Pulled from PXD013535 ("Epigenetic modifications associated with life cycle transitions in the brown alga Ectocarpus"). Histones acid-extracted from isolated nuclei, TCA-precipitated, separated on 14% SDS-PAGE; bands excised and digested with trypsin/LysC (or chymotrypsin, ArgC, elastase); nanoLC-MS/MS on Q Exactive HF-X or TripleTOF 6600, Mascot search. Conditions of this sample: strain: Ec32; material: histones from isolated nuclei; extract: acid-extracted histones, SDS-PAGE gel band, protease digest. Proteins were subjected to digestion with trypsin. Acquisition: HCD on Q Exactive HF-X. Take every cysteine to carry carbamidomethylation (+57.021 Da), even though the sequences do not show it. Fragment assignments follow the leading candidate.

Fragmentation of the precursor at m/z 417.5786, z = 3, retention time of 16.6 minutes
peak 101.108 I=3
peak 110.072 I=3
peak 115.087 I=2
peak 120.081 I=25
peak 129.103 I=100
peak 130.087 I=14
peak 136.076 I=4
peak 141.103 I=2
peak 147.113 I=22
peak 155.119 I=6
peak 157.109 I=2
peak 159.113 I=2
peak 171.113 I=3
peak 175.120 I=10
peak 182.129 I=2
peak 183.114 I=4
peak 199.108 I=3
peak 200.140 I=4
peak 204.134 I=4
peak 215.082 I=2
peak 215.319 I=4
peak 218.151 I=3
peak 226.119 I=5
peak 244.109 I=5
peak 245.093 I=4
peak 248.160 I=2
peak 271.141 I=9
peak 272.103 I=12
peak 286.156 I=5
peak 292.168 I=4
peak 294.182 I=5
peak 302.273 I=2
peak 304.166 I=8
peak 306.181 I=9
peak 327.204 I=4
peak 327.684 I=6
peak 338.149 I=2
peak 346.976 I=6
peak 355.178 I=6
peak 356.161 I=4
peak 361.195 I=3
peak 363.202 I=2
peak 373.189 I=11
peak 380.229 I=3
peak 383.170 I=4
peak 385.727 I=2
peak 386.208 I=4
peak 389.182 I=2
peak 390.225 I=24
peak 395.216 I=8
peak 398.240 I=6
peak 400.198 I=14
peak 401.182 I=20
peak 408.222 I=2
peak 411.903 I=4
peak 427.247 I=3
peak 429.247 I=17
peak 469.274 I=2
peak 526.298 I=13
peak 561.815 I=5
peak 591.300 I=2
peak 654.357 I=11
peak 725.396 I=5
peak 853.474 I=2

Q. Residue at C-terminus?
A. The residue is lysine (K).

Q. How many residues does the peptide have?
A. 12 residues long.

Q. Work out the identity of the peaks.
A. 147.113: y1 +K, 204.134: y2 +G, 429.247: y4 +PQ, 654.357: y6 +PQ, 327.684: y6^2+, 725.396: y7 +A, 363.202: y7^2+, 853.474: y8 +K, 427.247: y8^2+, 526.298: y10^2+ +PT, 561.815: y11^2+ +A, 200.140: b2 +KA, 398.240: b4 +PT, 129.103: y1-18, 130.087: y1-17, 182.129: b2-18, 183.114: b2-17, 380.229: b4-18, 101.108: a1, 411.903: precursor-17^3+, 327.204: internal PTK

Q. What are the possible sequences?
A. KAPTKAPQPQGK
Confidence: high

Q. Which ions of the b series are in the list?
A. b2 and b4.

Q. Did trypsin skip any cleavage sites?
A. The number of missed sites is 2: after K1 and K5.

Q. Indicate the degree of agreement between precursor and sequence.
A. By calculation the m/z is 417.5787, which means an error of -0.2 ppm.